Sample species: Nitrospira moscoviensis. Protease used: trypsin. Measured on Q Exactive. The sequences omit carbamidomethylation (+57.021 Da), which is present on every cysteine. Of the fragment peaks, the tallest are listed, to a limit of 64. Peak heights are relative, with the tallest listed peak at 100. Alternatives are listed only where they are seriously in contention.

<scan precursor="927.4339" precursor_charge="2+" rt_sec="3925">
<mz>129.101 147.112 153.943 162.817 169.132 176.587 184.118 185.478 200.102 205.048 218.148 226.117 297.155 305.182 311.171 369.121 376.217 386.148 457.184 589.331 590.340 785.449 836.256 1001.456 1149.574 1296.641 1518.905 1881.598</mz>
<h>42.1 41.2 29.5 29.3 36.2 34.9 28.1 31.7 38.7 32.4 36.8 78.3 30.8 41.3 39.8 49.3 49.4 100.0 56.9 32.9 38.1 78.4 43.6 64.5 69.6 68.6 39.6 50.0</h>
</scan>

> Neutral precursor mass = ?
Neutral mass: 1852.853 Da; formula: (m/z − 1.00728) × 2.

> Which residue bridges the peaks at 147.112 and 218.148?
They sit 71.036 apart, and that matches alanine (A) (residue mass 71.037).

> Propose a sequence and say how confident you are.
* CPQATFGFCPVNVASAK (high, 99%)

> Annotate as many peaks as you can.
129.101,y1-H2O
147.112,y1
200.102,int(QA)
218.148,y2
226.117,int(PQ)
297.155,int(PQA)
305.182,y3
311.171,int(PVN)
369.121,b3-NH3
376.217,y4
386.148,b3
457.184,b4
589.331,y6
785.449,y8
1149.574,y11
1296.641,y12

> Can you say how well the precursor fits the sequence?
From the calculated m/z, 927.4373, an error of -3.7 ppm follows.

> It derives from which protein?
Putative Vitamin B12 transporter BtuB (NITMOv2_1830, A0A0K2GBC1), residues 520 to 536.